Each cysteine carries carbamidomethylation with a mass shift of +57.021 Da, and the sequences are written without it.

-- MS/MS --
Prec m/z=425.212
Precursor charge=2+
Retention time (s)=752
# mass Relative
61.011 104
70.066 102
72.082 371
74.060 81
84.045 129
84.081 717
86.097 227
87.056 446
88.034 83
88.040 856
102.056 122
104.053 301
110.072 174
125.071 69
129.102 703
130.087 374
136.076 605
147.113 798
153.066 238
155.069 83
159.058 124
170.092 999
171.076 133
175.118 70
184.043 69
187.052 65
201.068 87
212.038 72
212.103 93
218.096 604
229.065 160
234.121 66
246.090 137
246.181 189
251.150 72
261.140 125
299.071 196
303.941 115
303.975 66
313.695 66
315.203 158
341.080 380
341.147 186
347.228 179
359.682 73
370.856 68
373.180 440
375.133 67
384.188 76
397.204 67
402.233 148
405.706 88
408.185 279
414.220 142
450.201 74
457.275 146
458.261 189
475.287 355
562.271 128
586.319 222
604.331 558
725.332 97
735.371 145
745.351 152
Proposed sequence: NMEQTVK
ID confidence: secure, 99%
Other candidates: nothing close
Modified residues: none | Chemical formula: C34H60N10O13S | Theoretical neutral mass: 848.4062 Da | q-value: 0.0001 | Neutral mass: 848.409 Da
Ion assignments:
ion	m/z
imm V	72.082
imm T	74.060
imm E-H2O	84.045
imm K-NH3	84.081
a1	87.056
imm E	102.056
imm M	104.053
y1-H2O	129.102
y1-NH3	130.087
y1	147.113
a2	218.096
b2-NH3	229.065
b2	246.090
y2	246.181
y3	347.228
b3	375.133
y4-H2O	457.275
y4-NH3	458.261
y4	475.287
y5-H2O	586.319
y5	604.331
y6	735.371
Probably co-isolated: KSM(+15.99)SVYCSPAK (3+), giving y3 315.203, y4 402.233, b4 450.201, y6 725.332

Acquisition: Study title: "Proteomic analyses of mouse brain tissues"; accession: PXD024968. Sample from Mus musculus. Cleaved with trypsin. How were the spectra acquired? On Q Exactive HF, using HCD.